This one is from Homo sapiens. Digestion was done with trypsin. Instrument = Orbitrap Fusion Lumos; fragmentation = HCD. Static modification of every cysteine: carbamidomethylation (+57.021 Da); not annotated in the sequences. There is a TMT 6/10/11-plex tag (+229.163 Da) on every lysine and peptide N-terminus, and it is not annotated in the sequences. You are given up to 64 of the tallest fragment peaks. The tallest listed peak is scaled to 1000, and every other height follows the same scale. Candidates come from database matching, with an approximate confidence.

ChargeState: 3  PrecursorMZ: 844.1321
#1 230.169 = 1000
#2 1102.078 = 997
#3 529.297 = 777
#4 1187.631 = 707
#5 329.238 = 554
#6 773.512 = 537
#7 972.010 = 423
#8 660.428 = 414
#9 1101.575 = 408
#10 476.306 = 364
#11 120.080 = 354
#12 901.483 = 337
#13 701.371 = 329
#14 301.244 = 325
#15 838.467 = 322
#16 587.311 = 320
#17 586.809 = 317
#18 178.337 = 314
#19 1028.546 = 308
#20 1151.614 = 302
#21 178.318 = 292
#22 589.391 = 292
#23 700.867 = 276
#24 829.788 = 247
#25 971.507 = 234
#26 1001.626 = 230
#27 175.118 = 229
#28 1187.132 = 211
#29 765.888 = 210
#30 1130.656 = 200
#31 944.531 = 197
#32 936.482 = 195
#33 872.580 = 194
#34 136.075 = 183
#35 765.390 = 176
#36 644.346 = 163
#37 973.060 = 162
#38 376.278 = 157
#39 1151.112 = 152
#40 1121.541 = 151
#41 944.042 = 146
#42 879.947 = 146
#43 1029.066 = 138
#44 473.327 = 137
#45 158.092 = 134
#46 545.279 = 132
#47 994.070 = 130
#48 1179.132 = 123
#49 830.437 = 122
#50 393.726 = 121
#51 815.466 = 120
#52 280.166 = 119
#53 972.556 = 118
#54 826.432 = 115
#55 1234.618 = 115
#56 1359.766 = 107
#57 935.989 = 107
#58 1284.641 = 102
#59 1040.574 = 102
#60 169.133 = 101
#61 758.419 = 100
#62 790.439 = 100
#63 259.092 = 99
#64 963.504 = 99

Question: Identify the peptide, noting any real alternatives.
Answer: {"VFLALVEEVEDRGTVVAQGGGR": 0.99}

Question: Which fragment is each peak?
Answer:
230.169 → intact tag
1102.078 → y21²⁺ M+1
529.297 → y11²⁺
329.238 → b1
773.512 → b5
972.010 → y19²⁺ M+1
660.428 → b4
1101.575 → y21²⁺
476.306 → b2
120.080 → imm(F)
901.483 → y10
701.371 → y14²⁺ M+1
301.244 → a1
838.467 → p-NH3³⁺
587.311 → y12²⁺ M+1
586.809 → y12²⁺
589.391 → b3
700.867 → y14²⁺
971.507 → y19²⁺
1001.626 → b7
175.118 → y1
765.888 → y15²⁺ M+1
1130.656 → b8
872.580 → b6
765.390 → y15²⁺
644.346 → y7
1029.066 → b17²⁺
158.092 → y1-NH3
545.279 → y6
815.466 → b12²⁺
935.989 → y18²⁺
1284.641 → y13-NH3
1040.574 → y11-NH3
259.092 → internal EE

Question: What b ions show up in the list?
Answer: b1, b2, b3, b4, b5, b6, b7, b8, b12 and b17.

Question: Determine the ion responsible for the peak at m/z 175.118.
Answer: The ion y1 gives the peak at m/z 175.118; it corresponds to the last residue (R), charge 1+.

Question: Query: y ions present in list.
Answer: y1, y6, y7, y10, y11, y12, y14, y15, y18, y19 and y21.

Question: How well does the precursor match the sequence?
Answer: The calculated m/z equals 844.1324; accordingly, the error equals -0.4 ppm.